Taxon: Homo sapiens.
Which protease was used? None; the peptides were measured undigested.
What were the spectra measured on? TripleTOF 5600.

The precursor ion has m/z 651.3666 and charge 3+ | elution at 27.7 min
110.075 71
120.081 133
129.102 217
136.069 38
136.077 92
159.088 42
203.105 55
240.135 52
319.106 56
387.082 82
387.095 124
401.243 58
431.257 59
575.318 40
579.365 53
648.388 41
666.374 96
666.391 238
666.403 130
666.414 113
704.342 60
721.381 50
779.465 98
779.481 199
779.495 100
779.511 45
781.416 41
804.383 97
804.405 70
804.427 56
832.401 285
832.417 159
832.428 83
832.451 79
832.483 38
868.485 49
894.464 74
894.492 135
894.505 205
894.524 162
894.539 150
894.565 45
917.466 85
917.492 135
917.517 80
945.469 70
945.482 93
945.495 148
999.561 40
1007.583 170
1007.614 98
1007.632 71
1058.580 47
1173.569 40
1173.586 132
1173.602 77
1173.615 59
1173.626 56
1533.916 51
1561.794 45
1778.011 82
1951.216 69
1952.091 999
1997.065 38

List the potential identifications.
SSMLREQILDLSKRYI
Confidence: secure
Lower-ranked matches: none

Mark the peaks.
- 136.077: Imm-Y
- 579.365: y4
- 648.388: y5-H2O
- 666.391: y5
- 704.342: b6
- 779.481: y6
- 804.405: a7
- 832.401: b7
- 894.505: y7
- 917.492: a8
- 945.482: b8
- 1007.583: y8
- 1058.580: b9
- 1173.586: b10
- 1778.011: y14
- 1952.091: precursor

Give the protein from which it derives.
Alpha-1,6-mannosylglycoprotein 6-beta-N-acetylglucosaminyltransferase A (MGAT5, Q09328), residues 43 to 58.

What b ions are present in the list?
b6, b7, b8, b9 and b10.